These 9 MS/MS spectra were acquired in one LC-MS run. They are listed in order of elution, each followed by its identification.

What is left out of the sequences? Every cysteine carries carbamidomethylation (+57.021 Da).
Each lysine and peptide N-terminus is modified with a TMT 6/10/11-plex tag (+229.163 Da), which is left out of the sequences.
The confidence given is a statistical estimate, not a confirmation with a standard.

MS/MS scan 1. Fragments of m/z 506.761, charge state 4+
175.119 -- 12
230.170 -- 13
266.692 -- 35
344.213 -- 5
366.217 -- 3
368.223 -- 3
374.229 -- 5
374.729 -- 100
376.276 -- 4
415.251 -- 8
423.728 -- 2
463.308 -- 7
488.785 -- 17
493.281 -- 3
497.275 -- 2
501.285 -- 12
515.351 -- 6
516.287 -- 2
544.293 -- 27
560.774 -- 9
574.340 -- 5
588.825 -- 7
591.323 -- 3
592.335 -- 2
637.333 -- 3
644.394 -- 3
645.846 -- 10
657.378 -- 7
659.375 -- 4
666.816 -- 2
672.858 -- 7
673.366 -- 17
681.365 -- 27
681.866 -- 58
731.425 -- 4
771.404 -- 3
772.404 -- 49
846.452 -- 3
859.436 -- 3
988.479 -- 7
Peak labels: 376.276 is y1 +K, 463.308 is y2 +S, 560.774 is b7++, 666.816 is b9++ +PD, 574.340 is y3-NH3, 230.170 is cleaved tag
Peptide: VLEHCHDPDTQSK (90%)
Modified residues: only the fixed ones
Residues the ladder does not order: V1-D7, P8-D9, T10-Q11
Likely co-fragmented peptide: NAELDSEKR, 3+, precursor 507.29. Ions: 175.119 is y1, 415.251 is b2, 544.293 is b3, 657.378 is b4, 772.404 is b5, 859.436 is b6, 988.479 is b7

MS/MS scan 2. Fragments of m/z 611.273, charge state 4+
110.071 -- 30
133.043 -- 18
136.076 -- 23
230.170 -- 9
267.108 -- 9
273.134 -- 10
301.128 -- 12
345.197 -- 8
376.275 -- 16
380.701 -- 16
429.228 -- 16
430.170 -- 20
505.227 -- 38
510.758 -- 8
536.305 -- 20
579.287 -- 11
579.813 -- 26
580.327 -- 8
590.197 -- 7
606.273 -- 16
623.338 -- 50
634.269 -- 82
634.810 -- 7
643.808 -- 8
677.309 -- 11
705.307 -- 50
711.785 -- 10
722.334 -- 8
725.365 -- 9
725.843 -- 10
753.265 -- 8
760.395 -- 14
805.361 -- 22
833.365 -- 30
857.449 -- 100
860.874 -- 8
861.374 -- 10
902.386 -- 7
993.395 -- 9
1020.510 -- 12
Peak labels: 376.275 is y1 +K, 536.305 is y2 +C, 623.338 is y3 +S, 760.395 is y4 +H, 380.701 is y4++, 857.449 is y5 +P, 429.228 is y5++, 1020.510 is y6 +Y, 510.758 is y6++, 579.287 is y7++ +H, 643.808 is y8++ +E, 805.361 is y10++ +CY, 345.197 is b1 +D, 505.227 is b2 +C, 634.269 is b3 +E, 705.307 is b4 +A, 833.365 is b5 +Q, 993.395 is b6 +C, 711.785 is b9++ +YEH, 634.810 is y8-H2O++, 860.874 is y11-NH3++, 606.273 is a3, 677.309 is a4, 267.108 is int(EH), 273.134 is int(HY-CO), 301.128 is int(HY), 430.170 is int(YEH), 110.071 is Imm-H, 133.043 is Imm-C(cam), 136.076 is Imm-Y, 230.170 is cleaved tag, 861.374 is y11-NH3++ iso1
Peptide: DCEAQCYEHYPHSCK (99%)
Modified residues: only the fixed ones
Residues the ladder does not order: none

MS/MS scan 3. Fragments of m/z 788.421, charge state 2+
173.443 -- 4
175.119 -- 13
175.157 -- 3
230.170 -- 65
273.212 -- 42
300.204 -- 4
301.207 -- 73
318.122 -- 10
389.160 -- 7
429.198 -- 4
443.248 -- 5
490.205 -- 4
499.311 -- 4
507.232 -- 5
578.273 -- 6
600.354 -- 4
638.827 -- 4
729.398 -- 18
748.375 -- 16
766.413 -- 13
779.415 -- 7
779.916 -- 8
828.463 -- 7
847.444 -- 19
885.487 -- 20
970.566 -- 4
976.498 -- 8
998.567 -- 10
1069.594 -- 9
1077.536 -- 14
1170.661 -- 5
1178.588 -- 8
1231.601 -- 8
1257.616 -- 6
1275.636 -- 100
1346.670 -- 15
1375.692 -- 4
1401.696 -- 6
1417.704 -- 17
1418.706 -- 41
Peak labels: 175.119 is y1 +R, 507.232 is y4 +TAC, 578.273 is y5 +A, 748.375 is y7 +GL, 847.444 is y8 +V, 976.498 is y9 +E, 1077.536 is y10 +T, 1178.588 is y11 +T, 1275.636 is y12 +P, 301.207 is b1 +A, 499.311 is b3 +PT, 600.354 is b4 +T, 729.398 is b5 +E, 828.463 is b6 +V, 885.487 is b7 +G, 998.567 is b8 +L, 1069.594 is b9 +A, 1170.661 is b10 +T, 318.122 is y2-NH3, 389.160 is y3-NH3, 490.205 is y4-NH3, 1257.616 is y12-H2O, 273.212 is a1, 779.415 is p-H2O++, 779.916 is p-NH3++, 429.198 is int(PTTE), 230.170 is cleaved tag
Peptide: APTTEVGLATACR (99%)
Modified residues: only the fixed ones
Residues the ladder does not order: A11-C12

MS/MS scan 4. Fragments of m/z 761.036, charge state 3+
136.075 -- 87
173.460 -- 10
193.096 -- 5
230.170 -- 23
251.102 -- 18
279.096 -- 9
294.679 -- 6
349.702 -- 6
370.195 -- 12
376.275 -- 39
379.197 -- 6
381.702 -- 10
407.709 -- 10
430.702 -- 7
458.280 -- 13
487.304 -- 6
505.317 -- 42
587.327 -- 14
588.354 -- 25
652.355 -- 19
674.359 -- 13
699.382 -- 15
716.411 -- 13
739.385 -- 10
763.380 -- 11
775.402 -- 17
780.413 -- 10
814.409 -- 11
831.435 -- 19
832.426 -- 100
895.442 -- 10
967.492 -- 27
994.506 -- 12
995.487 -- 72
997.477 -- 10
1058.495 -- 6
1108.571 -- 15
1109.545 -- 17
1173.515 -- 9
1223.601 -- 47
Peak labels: 376.275 is y1 +K, 505.317 is y2 +E, 652.355 is y3 +M[+15.9949], 780.413 is y4 +Q, 895.442 is y5 +D, 1058.495 is y6 +Y, 1173.515 is y7 +D, 458.280 is b2 +LD, 587.327 is b3 +E, 674.359 is b4 +S, 775.402 is b5 +T, 832.426 is b6 +G, 995.487 is b7 +Y, 1108.571 is b8 +I, 1223.601 is b9 +D, 487.304 is y2-H2O, 588.354 is y3-CH4SO, 716.411 is y4-CH4SO, 763.380 is y4-NH3, 381.702 is y4-H2O++, 831.435 is y5-CH4SO, 994.506 is y6-CH4SO, 814.409 is b6-H2O, 967.492 is a7, 251.102 is int(DY-CO), 279.096 is int(DY), 136.075 is Imm-Y, 230.170 is cleaved tag
Peptide: LDESTGYIDYDQM[+15.9949]EK (99%)
Modified residues: oxidation on M13
Residues the ladder does not order: L1-D2

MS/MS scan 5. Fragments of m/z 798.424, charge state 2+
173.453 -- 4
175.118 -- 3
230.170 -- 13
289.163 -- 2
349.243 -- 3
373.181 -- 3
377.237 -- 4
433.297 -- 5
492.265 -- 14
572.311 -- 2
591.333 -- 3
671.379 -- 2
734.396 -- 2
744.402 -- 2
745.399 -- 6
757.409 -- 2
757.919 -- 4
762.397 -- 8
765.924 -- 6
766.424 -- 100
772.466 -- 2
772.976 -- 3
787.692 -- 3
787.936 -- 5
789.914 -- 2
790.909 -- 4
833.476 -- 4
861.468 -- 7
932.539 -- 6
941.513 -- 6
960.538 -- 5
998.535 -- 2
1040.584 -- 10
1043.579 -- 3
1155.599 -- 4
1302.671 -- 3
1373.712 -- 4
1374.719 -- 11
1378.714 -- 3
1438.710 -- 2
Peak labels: 175.118 is y1 +R, 289.163 is y3 +GG, 377.237 is b1 +F, 492.265 is b2 +D, 591.333 is b3 +V, 762.397 is b5 +GN, 861.468 is b6 +V, 960.538 is b7 +V, 373.181 is y4-NH3, 572.311 is y6-CH4SO, 671.379 is y7-CH4SO, 941.513 is y10-CH4SO, 1040.584 is y11-CH4SO, 349.243 is a1, 833.476 is a6, 932.539 is a7, 766.424 is p-CH4SO++, 789.914 is p-NH3++, 230.170 is cleaved tag
Peptide: FDVGNVVM[+15.9949]VTGGR (99%)
Modified residues: oxidation on M8
Residues the ladder does not order: G4-N5, M8-T10

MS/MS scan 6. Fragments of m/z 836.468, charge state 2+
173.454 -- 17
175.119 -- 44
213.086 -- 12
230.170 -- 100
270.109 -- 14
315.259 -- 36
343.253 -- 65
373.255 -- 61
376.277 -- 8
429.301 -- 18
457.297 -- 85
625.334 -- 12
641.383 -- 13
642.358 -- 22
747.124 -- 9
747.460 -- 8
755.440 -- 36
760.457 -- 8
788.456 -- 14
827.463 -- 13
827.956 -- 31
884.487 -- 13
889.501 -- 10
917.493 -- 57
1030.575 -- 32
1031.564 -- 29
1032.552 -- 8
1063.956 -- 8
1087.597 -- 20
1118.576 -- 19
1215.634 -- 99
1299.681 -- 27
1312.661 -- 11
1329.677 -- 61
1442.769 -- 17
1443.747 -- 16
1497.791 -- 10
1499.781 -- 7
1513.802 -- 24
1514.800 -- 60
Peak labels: 175.119 is y1 +R, 373.255 is y3 +VV, 642.358 is y6 +GPD, 755.440 is y7 +I, 884.487 is y8 +E, 1118.576 is y10 +SF, 1215.634 is y11 +P, 1329.677 is y12 +N, 343.253 is b1 +L, 457.297 is b2 +N, 641.383 is b4 +PS, 788.456 is b5 +F, 917.493 is b6 +E, 1030.575 is b7 +I, 1087.597 is b8 +G, 1299.681 is b10 +PD, 625.334 is y6-NH3, 1312.661 is y12-NH3, 315.259 is a1, 429.301 is a2, 760.457 is a5, 889.501 is a6, 827.463 is p-H2O++, 827.956 is p-NH3++, 213.086 is int(PD), 270.109 is int(GPD), 230.170 is cleaved tag
Peptide: LNPSFEIGPDVVR (99%)
Modified residues: only the fixed ones
Residues the ladder does not order: P9-D10

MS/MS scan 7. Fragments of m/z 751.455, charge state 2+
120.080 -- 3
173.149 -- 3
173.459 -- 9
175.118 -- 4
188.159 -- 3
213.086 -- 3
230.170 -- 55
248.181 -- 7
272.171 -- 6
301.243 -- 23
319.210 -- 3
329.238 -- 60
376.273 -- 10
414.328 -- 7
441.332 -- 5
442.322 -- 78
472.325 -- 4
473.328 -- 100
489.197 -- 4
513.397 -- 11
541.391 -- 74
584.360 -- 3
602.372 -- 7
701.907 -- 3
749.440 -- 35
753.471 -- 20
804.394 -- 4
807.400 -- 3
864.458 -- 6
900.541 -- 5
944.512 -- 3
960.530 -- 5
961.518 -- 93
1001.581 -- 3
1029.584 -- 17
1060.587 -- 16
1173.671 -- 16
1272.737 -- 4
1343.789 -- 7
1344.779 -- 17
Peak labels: 376.273 is y1 +K, 473.328 is y2 +P, 602.372 is y3 +E, 749.440 is y4 +F, 864.458 is y5 +D, 961.518 is y6 +P, 1060.587 is y7 +V, 1173.671 is y8 +I, 329.238 is b1 +V, 442.322 is b2 +I, 541.391 is b3 +V, 753.471 is b5 +PD, 900.541 is b6 +F, 1029.584 is b7 +E, 584.360 is y3-H2O, 301.243 is a1, 414.328 is a2, 513.397 is a3, 1001.581 is a7, 213.086 is int(PD), 489.197 is int(PDFE), 120.080 is Imm-F, 230.170 is cleaved tag
Peptide: VIVPDFEPK (99%)
Modified residues: only the fixed ones
Residues the ladder does not order: none

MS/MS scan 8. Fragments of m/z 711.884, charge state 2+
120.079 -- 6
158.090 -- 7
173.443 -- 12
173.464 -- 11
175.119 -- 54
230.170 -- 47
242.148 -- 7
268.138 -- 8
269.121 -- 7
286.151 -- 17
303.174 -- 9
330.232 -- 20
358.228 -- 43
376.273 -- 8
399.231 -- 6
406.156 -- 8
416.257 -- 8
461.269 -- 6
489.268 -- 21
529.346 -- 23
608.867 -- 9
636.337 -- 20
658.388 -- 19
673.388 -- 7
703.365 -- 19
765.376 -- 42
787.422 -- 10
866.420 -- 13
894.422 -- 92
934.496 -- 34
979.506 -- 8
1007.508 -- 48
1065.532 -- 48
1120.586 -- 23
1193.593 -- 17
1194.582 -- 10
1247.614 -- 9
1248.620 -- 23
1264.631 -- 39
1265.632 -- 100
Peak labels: 175.119 is y1 +R, 303.174 is y2 +Q, 416.257 is y3 +L, 529.346 is y4 +I, 658.388 is y5 +E, 787.422 is y6 +E, 934.496 is y7 +F, 1065.532 is y8 +M, 358.228 is b1 +Q, 489.268 is b2 +M, 636.337 is b3 +F, 765.376 is b4 +E, 894.422 is b5 +E, 1007.508 is b6 +I, 1120.586 is b7 +L, 158.090 is y1-NH3, 286.151 is y2-NH3, 399.231 is y3-NH3, 330.232 is a1, 461.269 is a2, 866.420 is a5, 979.506 is a6, 703.365 is p-NH3++, 242.148 is int(LQ), 120.079 is Imm-F, 230.170 is cleaved tag
Peptide: QMFEEILQR (99%)
Modified residues: only the fixed ones
Residues the ladder does not order: none

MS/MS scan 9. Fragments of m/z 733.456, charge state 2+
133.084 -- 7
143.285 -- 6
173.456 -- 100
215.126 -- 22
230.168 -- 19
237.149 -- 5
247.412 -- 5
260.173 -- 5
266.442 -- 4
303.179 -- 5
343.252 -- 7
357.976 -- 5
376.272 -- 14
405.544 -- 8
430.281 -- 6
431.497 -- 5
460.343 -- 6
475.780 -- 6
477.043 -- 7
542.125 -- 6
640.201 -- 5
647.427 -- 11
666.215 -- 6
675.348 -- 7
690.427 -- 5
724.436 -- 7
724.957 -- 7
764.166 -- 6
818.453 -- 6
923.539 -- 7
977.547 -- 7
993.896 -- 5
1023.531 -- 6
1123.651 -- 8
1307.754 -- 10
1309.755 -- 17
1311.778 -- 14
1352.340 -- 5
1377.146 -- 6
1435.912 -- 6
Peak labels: 376.272 is y1 +K, 647.427 is y4 +TGI, 923.539 is y6 +FE, 1123.651 is y8 +SI, 343.252 is b1 +L, 430.281 is b2 +S, 690.427 is b4 +IF, 977.547 is b7 +ETG, 724.436 is p-H2O++, 230.168 is cleaved tag
Peptide: LSIFETGIK (99%)
Modified residues: only the fixed ones
Protein: ATP synthase subunit beta, chloroplastic (atpB, P19366)
Location: 146-154
Residues the ladder does not order: T6-G7

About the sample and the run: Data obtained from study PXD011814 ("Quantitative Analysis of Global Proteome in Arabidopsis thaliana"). Organism of origin: Arabidopsis thaliana. Conditions of this sample: material: seedling. For digestion, trypsin was used. Setup: Q Exactive, HCD.